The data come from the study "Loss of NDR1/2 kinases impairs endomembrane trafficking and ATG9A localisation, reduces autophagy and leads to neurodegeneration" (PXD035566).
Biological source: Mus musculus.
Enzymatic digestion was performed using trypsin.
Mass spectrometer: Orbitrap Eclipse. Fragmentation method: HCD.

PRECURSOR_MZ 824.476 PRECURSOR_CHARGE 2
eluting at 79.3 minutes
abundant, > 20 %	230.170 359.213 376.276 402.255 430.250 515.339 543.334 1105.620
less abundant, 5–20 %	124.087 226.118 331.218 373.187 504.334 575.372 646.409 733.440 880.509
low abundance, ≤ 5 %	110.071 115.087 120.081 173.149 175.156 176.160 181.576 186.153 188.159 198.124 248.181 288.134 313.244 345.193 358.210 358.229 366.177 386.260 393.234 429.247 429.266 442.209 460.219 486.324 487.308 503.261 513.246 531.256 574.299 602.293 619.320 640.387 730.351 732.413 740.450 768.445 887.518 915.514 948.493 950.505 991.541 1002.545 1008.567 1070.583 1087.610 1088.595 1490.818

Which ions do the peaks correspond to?
376.276,y(1)+
504.334,y(2)+
575.372,y(3)+
646.409,y(4)+
733.440,y(5)+
880.509,y(6)+
1008.567,y(7)+
1105.620,y(8)+
359.213,b(1)+
430.250,b(2)+
543.334,b(3)+
640.387,b(4)+
768.445,b(5)+
915.514,b(6)+
1002.545,b(7)+
486.324,y(2)-H2O+
487.308,y(2)-NH3+
991.541,y(7)-NH3+
1087.610,y(8)-H2O+
1088.595,y(8)-NH3+
331.218,a(1)+
402.255,a(2)+
515.339,a(3)+
740.450,a(5)+
887.518,a(6)+
198.124,internal PQ-CO
226.118,internal PQ
373.187,internal PQF
460.219,internal PQFS
531.256,internal PQFSA
602.293,internal PQFSAA
120.081,immonium F
230.170,intact tag

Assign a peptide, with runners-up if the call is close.
[TMT6plex]-EAIPQFSAAQK[TMT6plex] (99%)

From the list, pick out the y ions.
y1, y2, y3, y4, y5, y6, y7 and y8.

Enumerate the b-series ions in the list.
b1, b2, b3, b4, b5, b6 and b7.

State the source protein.
Protein tweety homolog 1 (Ttyh1, Q9D3A9), residues 335 to 345.

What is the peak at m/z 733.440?
The peak at m/z 733.440 is assigned to y(5)+, which represents the last 5 residues (SAAQK), charge 1+.